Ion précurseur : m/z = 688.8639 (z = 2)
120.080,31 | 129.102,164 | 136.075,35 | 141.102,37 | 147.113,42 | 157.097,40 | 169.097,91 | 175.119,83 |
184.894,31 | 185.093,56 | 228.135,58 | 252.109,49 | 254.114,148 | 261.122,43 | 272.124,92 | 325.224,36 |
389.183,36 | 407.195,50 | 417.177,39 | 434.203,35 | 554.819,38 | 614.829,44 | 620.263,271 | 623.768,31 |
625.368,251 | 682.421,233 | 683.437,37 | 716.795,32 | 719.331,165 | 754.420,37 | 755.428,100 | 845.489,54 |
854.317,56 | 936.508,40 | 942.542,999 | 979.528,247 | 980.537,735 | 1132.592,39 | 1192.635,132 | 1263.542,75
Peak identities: 175.119 [y1] | 682.421 [y6] | 845.489 [y7] | 942.542 [y8] | 1192.635 [y10] | 185.093 [b2] | 272.124 [b3] | 254.114 [b3-18] | 417.177 [b4-18] | 157.097 [a2] | 136.075 [immonium Y]
Ranking:
1) SPSYPYPLTPVR (99%)
Elemental formula: C65H97N15O18; Calculated mass: 1375.7136 Da; Mass error: -0.3 ppm; Explained intensity: 40%; Cleavages seen: 6 of 11; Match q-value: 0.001; Order not shown by the fragments: S1-P2, P7-V11

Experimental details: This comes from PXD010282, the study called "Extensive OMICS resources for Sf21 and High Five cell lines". The study's record names Spodoptera frugiperda and Trichoplusia ni. Sample conditions: strain: High Five; material: cells; extract: tryptic peptides, high pH reversed-phase prefractionated; method: MaxQuant Andromeda peak list, HCD FTMS. Proteins were digested with trypsin. Charge deconvolution was applied to those fragments whose charge was readable.